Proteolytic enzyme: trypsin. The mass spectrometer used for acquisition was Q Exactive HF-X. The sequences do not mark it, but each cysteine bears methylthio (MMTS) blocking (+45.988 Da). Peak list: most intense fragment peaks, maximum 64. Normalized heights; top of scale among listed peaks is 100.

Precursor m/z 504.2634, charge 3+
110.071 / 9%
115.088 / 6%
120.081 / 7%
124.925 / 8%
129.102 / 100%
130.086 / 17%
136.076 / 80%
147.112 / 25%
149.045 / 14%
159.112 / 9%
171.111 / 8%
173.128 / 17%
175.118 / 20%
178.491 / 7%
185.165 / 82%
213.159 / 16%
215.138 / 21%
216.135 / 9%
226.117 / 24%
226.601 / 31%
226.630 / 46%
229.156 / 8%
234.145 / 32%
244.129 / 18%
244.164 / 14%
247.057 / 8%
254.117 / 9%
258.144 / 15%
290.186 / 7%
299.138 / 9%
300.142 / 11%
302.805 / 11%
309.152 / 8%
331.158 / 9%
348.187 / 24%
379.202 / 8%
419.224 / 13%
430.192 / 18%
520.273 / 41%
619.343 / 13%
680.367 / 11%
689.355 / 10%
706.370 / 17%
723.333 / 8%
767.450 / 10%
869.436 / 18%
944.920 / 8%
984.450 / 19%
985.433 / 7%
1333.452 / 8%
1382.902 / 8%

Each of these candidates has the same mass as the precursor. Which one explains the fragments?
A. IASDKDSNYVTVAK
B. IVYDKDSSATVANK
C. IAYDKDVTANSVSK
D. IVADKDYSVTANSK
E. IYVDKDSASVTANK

D
Matched b and y ions stand at 3 for A, 4 for B, 4 for C, 10 for D and 2 for E.

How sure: 0.99
Labelled peaks: 147.112 (y_1), 234.145 (y_2), 348.187 (y_3), 419.224 (y_4), 520.273 (y_5), 619.343 (y_6), 706.370 (y_7), 869.436 (y_8), 984.450 (y_9), 213.159 (b_2), 129.102 (y_1-H2O), 130.086 (y_1-NH3), 216.135 (y_2-H2O), 331.158 (y_3-NH3), 689.355 (y_7-NH3), 185.165 (a_2), 171.111 (int VA), 244.129 (int DK), 430.192 (int ADKD), 136.076 (immonium Y)